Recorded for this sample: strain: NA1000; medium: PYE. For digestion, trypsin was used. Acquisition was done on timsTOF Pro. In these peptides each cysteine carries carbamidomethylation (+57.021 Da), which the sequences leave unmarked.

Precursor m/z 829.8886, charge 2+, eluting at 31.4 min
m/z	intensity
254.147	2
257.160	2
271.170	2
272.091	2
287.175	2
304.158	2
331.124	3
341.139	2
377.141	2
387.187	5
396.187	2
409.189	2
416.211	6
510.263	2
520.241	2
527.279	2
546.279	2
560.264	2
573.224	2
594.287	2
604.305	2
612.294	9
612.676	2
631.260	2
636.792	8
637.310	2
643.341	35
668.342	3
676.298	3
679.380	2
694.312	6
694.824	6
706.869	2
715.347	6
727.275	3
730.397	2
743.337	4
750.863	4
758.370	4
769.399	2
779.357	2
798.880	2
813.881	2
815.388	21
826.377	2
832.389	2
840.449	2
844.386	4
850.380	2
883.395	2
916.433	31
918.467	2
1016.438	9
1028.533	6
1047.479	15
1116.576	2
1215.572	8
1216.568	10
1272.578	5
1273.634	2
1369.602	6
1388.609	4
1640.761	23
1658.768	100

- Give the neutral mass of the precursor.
  A neutral mass of 1657.763 Da follows from (m/z − 1.00728) × 2.

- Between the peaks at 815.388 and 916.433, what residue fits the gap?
  Peak-to-peak difference 101.045; matches threonine (T), residue mass 101.048.

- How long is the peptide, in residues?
  16 residues long.

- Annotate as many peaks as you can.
  y2 at 304.158 | y4 at 546.279 | y5 at 643.341 | y6 at 758.370 | y7 at 815.388 | y8 at 916.433 | y9 at 1047.479 | y11 at 1215.572 | y12 at 1272.578 | y12++ at 636.792 | y13++ at 694.312 | y14++ at 750.863 | y15++ at 779.357 | b4 at 387.187 | b7 at 612.294 | b8 at 743.337 | b9 at 844.386 | b11 at 1016.438 | y13-H2O at 1369.602 | b3-H2O at 254.147 | b7-H2O at 594.287 | b9-H2O at 826.377 | b10-H2O at 883.395 | a8 at 715.347 | precursor at 1658.768 | y11 M+1 at 1216.568

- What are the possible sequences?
  TGIDGPAMTGDPELER, 99%

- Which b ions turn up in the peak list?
  b4, b7, b8, b9 and b11.

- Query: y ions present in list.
  y2, y4, y5, y6, y7, y8, y9, y11, y12, y13, y14 and y15.

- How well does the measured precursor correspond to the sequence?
  Error +0.5 ppm vs. calculated m/z 829.8882.